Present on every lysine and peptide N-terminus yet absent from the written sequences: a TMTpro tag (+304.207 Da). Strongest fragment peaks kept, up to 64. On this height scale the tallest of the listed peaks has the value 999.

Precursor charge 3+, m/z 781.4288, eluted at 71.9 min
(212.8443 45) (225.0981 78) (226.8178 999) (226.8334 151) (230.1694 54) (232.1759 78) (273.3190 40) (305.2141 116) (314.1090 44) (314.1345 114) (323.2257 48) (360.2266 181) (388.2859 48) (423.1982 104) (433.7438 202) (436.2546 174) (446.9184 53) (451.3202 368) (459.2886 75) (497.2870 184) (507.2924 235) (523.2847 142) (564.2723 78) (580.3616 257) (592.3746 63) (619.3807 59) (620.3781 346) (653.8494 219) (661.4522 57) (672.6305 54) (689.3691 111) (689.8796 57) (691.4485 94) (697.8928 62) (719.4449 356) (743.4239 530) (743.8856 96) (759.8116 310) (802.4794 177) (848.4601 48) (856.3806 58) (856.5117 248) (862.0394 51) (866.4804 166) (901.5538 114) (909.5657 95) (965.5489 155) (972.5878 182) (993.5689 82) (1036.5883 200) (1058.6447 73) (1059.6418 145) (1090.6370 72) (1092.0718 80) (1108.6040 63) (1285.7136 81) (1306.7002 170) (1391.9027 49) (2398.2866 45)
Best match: MAIVM[+15.9949]VAPTDHLYEK
Assignment confidence: very strong, 99%
Modifications: oxidation on M5
Mass error: -1.1 ppm
Intensity explained: 57%
Cleavages seen: 13 of 14
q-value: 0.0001
From protein: Glutamine--fructose-6-phosphate aminotransferase [isomerizing] (glmS, Q6MHW0)
Protein positions: 534-548
Taxon: Bdellovibrio bacteriovorus
Residues whose order the peaks leave open: P8-T9
Matched peaks: 305.2141 is cleaved tag, 314.1345 is int(PTD), 436.2546 is b1, 451.3202 is y1, 497.2870 is y5^2, 507.2924 is b2, 580.3616 is y2, 592.3746 is a3, 620.3781 is b3, 653.8494 is y8^2, 689.3691 is y9^2, 691.4485 is a4, 719.4449 is b4, 743.4239 is y3, 743.8856 is b11^2, 802.4794 is b5-64, 848.4601 is b5-18, 856.5117 is y4, 866.4804 is b5, 901.5538 is b6-64, 965.5489 is b6, 972.5878 is b7-64, 993.5689 is y5, 1036.5883 is b7, 1108.6040 is y6, 1285.7136 is b10-64, 1306.7002 is y8

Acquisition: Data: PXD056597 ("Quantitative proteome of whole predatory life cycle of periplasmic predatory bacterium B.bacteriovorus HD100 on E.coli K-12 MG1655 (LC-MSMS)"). Derived from Bdellovibrio bacteriovorus HD100. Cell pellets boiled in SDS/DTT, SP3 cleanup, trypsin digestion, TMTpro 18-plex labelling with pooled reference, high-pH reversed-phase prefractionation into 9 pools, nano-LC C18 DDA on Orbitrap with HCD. The proteins underwent trypsin digestion. Data were collected on Orbitrap Fusion Lumos.